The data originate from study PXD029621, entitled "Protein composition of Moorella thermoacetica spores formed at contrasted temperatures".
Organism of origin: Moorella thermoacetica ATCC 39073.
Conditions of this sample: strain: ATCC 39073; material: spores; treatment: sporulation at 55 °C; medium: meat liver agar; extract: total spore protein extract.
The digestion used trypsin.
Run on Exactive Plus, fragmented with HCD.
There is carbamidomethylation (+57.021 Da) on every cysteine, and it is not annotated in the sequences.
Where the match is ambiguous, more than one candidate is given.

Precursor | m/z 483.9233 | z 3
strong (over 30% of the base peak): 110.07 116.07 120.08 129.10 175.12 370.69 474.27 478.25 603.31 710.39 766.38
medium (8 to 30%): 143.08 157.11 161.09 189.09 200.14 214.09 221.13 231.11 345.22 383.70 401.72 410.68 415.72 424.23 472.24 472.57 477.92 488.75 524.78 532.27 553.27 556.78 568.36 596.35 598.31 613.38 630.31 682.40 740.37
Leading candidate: RPAASLNHEEVAR [99%]
Modified residues: none; Elemental formula: C60H100N22O20; Backbone bonds with an ion: 6 of 12; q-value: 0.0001; Precursor neutral mass: 1448.748 Da
Assignments:
mz,ion
175.12,y1 +R
345.22,y3 +VA
474.27,y4 +E
603.31,y5 +E
740.37,y6 +H
370.69,y6 2+
596.35,b6
710.39,b7 +N
424.23,b8 2+ +H
488.75,b9 2+ +E
553.27,b10 2+ +E
157.11,y1-H2O
415.72,b8-NH3 2+
568.36,a6
682.40,a7
477.92,prec-H2O 3+
478.25,prec-NH3 3+
143.08,int(AA)
110.07,Imm-H